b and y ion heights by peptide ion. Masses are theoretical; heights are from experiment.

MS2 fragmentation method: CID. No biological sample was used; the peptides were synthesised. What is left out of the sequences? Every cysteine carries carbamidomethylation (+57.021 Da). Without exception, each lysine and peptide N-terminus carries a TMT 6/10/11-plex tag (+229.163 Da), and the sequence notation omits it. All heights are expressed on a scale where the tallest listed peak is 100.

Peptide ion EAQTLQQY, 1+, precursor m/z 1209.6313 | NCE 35
359.2128	15	b1
430.2499	23	b2
558.3085	64	b3
659.3562	62	b4
772.4402	79	b5
900.4988	100	b6
1028.5574	59	b7

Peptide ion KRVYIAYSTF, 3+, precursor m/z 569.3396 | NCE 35
166.0863	5	y1
267.1339	11	y2
354.1660	1	y3
372.2682	2	b2^2
421.8025	1	b3^2
503.3341	3	b4^2
559.8762	10	b5^2
595.3947	18	b6^2
676.9264	29	b7^2
720.4424	51	b8^2
770.9662	100	b9^2

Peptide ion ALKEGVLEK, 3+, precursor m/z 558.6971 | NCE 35
188.6415	2	y1^2
301.2073	9	b1
359.2390	2	y4^2
376.2757	39	y1
386.2783	24	b3^2
414.2914	9	b2
450.7996	82	b4^2
452.2711	3	y6^2
479.3103	32	b5^2
505.3183	31	y2
528.8445	100	b6^2
585.3865	37	b7^2
618.4024	49	y3
630.9000	17	y7^2
649.9078	38	b8^2
687.4421	23	y8^2
717.4708	9	y4
771.5493	2	b3
774.4922	39	y5
900.5919	1	b4
903.5349	9	y6
957.6133	3	b5
1056.6818	4	b6
1169.7659	2	b7
1298.8083	1	b8

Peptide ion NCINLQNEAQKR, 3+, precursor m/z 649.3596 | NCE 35
344.2131	21	b1
366.2399	68	y4^2
430.7612	7	y5^2
487.7827	14	y6^2
504.2438	50	b2
532.3768	7	y2
551.8120	11	y7^2
608.3540	43	y8^2
617.3278	54	b3
660.4354	7	y3
665.3754	32	y9^2
721.9175	39	y10^2
731.3708	89	b4
801.9328	39	y11^2
844.4548	39	b5
860.5151	29	y5
886.4799	100	b11^2
972.5134	25	b6
974.5580	21	y6
1086.5564	11	b7
1102.6166	7	y7
1215.5990	25	b8
1286.6361	4	b9
1329.7437	4	y9

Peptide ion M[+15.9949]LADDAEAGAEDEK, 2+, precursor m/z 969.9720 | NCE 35
376.2757	23	y1
377.2056	9	b1
490.2897	5	b2
505.3183	71	y2
561.3268	7	b3
620.3453	21	y3
676.3537	28	b4
749.3879	9	y4
791.3807	58	b5
820.4250	6	y5
862.4178	8	b6
877.4465	32	y6
948.4836	41	y7
991.4604	19	b7
1062.4974	13	b8
1077.5261	13	y8
1119.5189	2	b9
1148.5632	100	y9
1190.5560	7	b10
1263.5902	67	y10
1319.5986	10	b11
1378.6172	17	y11
1434.6256	33	b12
1449.6543	11	y12
1562.7383	12	y13
1563.6682	13	b13

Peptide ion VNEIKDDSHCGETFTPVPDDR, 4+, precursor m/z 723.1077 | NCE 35
290.1459	17	y2
301.1506	1	y5^2
329.2386	1	b1
349.6770	6	y6^2
400.2009	3	y7^2
443.2816	1	b2
473.7351	2	y8^2
499.6085	5	b9^3
502.2256	18	y4
521.8367	4	b5^2
524.2589	1	y9^2
552.9520	16	b10^3
572.3242	20	b3
578.2459	1	y15^3
579.3502	14	b6^2
588.7802	3	y10^2
601.2940	3	y5
614.9734	65	b12^3
616.5882	4	y16^3
617.2910	3	y11^2
636.8636	67	b7^2
648.6559	38	b13^3
680.3796	21	b8^2
685.4082	7	b4
697.3063	24	y12^2
698.3468	100	y6
731.3613	14	b15^3
735.6742	3	y17^3
748.9091	20	b9^2
763.7122	6	b16^3
765.8357	3	y13^2
773.3688	3	y18^3
796.7350	31	b17^3
799.3945	25	y7
809.3517	13	y14^2
816.3831	2	y19^3
828.9244	3	b10^2
854.3974	2	y20^3
857.4352	4	b11^2
866.8652	18	y15^2
867.4283	28	b19^3
905.7706	11	b20^3
921.9565	10	b12^2
946.4629	13	y8
972.4803	5	b13^2
1046.0145	8	b14^2
1047.5105	12	y9
1096.5383	14	b15^2
1176.5531	2	y10
1194.5989	2	b17^2
1233.5746	5	y11
1272.7200	1	b7

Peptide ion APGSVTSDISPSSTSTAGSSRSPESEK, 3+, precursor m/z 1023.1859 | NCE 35
301.2073	4	b1
376.2757	4	y1
505.3183	1	y2
542.3136	3	b4
574.8091	1	y8^2
592.3503	8	y3
641.3820	4	b5
646.8358	3	y10^2
682.3544	2	y11^2
732.8782	2	y12^2
742.4297	2	b6
776.3942	2	y13^2
818.4457	6	y5
826.9181	2	y14^2
829.4617	1	b7
870.4341	2	y15^2
905.4777	6	y6
913.9501	1	y16^2
944.4886	26	b8
962.4765	10	y17^2
1005.9925	12	y18^2
1057.5728	6	b9
1061.5789	2	y7
1062.5345	57	y19^2
1082.0400	3	b21^2
1120.0480	6	y20^2
1125.5560	3	b22^2
1144.6047	9	b10
1148.6108	1	y8
1163.5640	8	y21^2
1214.0879	16	y22^2
1238.6036	10	b24^2
1263.6221	4	y23^2
1282.1196	1	b25^2
1292.6644	3	y10
1307.1381	4	y24^2
1335.6488	4	y25^2
1346.6410	9	b26^2
1363.7015	2	y11
1384.1752	100	y26^2
1464.7491	1	y12
1551.7812	1	y13
1923.9457	2	y17

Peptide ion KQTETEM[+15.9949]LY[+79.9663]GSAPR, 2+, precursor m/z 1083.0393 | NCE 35
343.2088	13	y3
430.2408	11	y4
487.2623	25	y5
587.4281	68	b1
610.7545	2	y10^2
661.8550	6	b7^2
675.2758	2	y11^2
715.4867	46	b2
718.3970	1	b8^2
730.2920	21	y6
816.5344	18	b3
839.9118	4	b9^2
843.3760	23	y7
868.4225	2	b10^2
911.9385	7	b11^2
945.5770	98	b4
947.4571	14	b12^2
990.4114	49	y8
995.9835	24	b13^2
1046.6246	37	b5
1119.4540	5	y9
1175.6672	100	b6
1220.5017	42	y10
1322.7026	12	b7
1349.5443	3	y11
1435.7867	16	b8
1450.5920	22	y12
1678.8164	9	b9
1735.8378	6	b10
1822.8699	2	b11
1893.9070	23	b12